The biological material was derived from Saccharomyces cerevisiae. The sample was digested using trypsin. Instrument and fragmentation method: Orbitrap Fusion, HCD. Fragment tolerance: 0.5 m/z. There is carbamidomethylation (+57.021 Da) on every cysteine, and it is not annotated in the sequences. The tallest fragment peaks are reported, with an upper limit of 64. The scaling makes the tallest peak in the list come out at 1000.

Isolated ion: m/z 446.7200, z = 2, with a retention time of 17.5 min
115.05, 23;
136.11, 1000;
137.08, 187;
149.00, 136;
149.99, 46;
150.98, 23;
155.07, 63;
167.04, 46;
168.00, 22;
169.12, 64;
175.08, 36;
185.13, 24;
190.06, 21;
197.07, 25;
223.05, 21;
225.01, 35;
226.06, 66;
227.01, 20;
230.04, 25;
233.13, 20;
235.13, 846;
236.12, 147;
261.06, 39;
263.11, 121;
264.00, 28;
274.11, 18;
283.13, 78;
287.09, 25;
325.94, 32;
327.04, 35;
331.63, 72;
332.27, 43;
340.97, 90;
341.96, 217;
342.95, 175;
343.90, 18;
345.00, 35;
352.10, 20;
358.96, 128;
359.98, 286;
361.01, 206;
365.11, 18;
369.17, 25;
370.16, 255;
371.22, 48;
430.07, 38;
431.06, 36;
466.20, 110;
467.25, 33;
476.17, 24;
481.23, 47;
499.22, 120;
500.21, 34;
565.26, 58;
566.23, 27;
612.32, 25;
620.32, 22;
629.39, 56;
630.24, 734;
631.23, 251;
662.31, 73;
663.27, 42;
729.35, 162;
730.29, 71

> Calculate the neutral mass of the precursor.
Take the m/z, subtract 1.00728, multiply what remains by 2, and you get 891.425 Da.

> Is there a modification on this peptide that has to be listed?
Yep: a heavy SILAC label on K8.

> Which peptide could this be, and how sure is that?
YVMESGAK[+8.0142] (prob. 0.99)

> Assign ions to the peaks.
155.07 is y1, 226.06 is y2, 283.13 is y3, 370.16 is y4, 499.22 is y5, 630.24 is y6, 729.35 is y7, 263.11 is b2, 352.10 is y4-H2O, 481.23 is y5-H2O, 612.32 is y6-H2O, 235.13 is a2, 371.22 is y4 isotope, 500.21 is y5 isotope, 631.23 is y6 isotope, 730.29 is y7 isotope

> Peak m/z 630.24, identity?
The peak at m/z 630.24 is y6: the last 6 residues (MESGAK), charge 1+.

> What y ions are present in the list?
y1, y2, y3, y4, y5, y6 and y7.

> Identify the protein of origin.
Small ribosomal subunit protein uS3 (RPS3, P05750), residues 125 to 132.

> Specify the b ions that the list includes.
b2.